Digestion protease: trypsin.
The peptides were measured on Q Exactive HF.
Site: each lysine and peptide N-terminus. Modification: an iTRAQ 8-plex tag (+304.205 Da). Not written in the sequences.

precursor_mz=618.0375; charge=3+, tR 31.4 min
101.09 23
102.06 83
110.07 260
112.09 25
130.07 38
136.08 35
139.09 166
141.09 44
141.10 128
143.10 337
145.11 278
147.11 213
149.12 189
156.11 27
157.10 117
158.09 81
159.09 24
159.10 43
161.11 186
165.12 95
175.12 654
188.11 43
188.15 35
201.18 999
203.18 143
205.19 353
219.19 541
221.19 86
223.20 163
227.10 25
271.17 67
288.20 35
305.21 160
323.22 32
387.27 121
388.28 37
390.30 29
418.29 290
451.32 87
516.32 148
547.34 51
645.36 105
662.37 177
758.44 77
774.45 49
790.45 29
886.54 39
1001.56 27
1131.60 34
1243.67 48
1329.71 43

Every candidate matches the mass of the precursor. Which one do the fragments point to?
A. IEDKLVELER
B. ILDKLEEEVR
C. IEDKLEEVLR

C, i.e. IEDKLEEVLR. Matched ions (b and y): 6 for A, 2 for B and 9 for C.

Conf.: very high
Fragment matches:
102.06	imm E
112.09	imm R-NH3
158.09	y1-NH3
175.12	y1
271.17	y2-NH3
288.20	y2
305.21	whole tag
387.27	y3
418.29	b1
516.32	y4
547.34	b2
645.36	y5
662.37	b3
758.44	y6
774.45	b8-NH3++